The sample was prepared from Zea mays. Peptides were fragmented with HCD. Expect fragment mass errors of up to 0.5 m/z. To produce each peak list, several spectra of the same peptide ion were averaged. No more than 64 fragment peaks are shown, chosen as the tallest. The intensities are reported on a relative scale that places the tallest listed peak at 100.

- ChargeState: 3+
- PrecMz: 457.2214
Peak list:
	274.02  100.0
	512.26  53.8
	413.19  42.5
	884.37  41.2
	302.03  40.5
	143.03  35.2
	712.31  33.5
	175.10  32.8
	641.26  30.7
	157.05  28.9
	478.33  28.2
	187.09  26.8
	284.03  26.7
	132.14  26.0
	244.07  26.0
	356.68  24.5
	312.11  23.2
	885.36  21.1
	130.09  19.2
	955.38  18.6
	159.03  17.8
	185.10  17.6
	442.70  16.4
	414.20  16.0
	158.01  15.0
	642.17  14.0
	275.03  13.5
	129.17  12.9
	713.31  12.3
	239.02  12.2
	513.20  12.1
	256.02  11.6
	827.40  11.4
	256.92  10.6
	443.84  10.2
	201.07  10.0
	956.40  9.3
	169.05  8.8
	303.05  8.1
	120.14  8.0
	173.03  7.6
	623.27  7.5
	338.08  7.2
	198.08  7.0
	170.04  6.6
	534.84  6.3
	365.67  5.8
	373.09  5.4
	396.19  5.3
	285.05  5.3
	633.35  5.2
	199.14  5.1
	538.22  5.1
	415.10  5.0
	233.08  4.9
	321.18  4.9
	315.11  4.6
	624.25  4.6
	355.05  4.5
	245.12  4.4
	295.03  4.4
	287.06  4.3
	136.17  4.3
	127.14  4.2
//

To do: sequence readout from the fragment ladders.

In neutral form, the 3+ precursor at m/z 457.2214 has a mass of 1368.642 Da.

y ions: C-terminus first, starting mass water plus a proton (19.018):
y1 175.10: +156.08 = R
y2 312.11: +137.01 = H
y3 413.19: +101.08 = T
y4 512.26: +99.07 = V
y5 641.26: +129.00 = E
y6 712.31: +71.05 = A
y7 827.40: +115.09 = D
y8 884.37: +56.97 = G
y9 955.38: +71.01 = A
Mass difference, last y ion to MH+: 414.27 = a gap of unknown composition

These singly charged ions give only part of the sequence: [414.27 Da]AGDAEVTHR.

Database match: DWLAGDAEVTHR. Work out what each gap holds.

414.27: DWL, 414.190 by calculation
Its calculated mass is 1368.642 Da, and the precursor gives 1368.642.

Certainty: firm, 99%
Peak identities:
y1: 175.10
y2: 312.11
y3: 413.19
y4: 512.26
y5: 641.26
y6: 712.31
y6^2+: 356.68
y7: 827.40
y8: 884.37
y8^2+: 442.70
y9: 955.38
y9^2+: 478.33
y10^2+: 534.84
b2: 302.03
y3-17: 396.19
y5-18: 623.27
b2-18: 284.03
a2: 274.02
y1-18 or y2^2+: 157.05
immonium W: 159.03
y4 iso1: 513.20
y5 iso1: 642.17
y6 iso1: 713.31
y8 iso1: 885.36
y9 iso1: 956.40